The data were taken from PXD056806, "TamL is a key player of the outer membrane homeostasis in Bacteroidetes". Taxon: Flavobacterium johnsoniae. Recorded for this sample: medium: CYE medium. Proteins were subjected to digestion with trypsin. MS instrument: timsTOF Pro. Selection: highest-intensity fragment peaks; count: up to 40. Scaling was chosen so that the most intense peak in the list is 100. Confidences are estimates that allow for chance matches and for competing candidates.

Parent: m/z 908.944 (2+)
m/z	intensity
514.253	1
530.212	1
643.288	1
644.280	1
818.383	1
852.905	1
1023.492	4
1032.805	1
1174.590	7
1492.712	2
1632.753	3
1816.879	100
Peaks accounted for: 1174.590 y9; 1632.753 y13; 514.253 b5; 643.288 b6; 1816.879 precursor
Shortlist: {"IAAEEEPKFEFYTSR": "60%"}
Observed mass: 1815.873 Da